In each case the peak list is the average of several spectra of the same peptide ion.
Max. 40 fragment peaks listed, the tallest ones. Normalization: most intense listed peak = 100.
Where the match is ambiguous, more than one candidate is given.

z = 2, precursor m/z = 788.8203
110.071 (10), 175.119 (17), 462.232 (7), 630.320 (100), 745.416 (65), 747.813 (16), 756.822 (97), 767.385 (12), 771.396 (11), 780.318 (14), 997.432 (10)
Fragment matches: 175.119 = y1, 462.232 = y4, 630.320 = y6, 767.385 = y7, 997.432 = y9, 756.822 = precursor-CH4SO 2+, 110.071 = Imm-H
Peptide call: Q(pyro)SSM(ox)FDDHPASAER
ID confidence: 90%
Chemical formula: C64H93N19O26S | Intensity explained: 70% | Backbone bonds with an ion: 5 of 13 | Protein's organism: Escherichia coli | Residues whose order the peaks leave open: Q1-F5, P9-A10, S11-E13

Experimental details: The sample was taken from Escherichia coli. Fragmented using HCD.